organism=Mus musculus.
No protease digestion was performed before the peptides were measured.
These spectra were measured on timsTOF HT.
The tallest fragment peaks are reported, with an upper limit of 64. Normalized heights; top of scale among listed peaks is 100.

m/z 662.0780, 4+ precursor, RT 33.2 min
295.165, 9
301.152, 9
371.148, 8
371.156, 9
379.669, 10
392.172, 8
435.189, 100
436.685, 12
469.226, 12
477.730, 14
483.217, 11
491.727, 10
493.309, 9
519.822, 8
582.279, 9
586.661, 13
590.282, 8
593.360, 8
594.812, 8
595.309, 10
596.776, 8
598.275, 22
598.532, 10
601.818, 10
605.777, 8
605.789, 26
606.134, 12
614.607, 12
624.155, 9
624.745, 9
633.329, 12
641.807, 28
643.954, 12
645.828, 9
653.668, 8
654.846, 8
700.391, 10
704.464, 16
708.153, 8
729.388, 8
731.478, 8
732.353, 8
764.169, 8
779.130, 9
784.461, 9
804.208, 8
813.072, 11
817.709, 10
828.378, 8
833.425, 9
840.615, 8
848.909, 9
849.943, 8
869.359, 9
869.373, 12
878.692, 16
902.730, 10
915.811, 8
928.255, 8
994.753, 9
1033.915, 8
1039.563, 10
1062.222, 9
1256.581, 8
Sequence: SHRDMNQILDAYENKKPFYLY [very likely]
Molecular formula: C120H177N31O35S; Theoretical neutral mass: 2644.2744 Da; Precursor error: +3.2 ppm; Cleavages seen: 5 of 20; From protein: Tryptophan--tRNA ligase, cytoplasmic (Wars1, P32921)
Fragment annotation:
  295.17 y2+
  371.16 b6++
  435.19 b7++
  483.22 b8-NH3++
  491.73 b8++
  596.78 b10-H2O++
  605.79 b10++
  869.37 b7+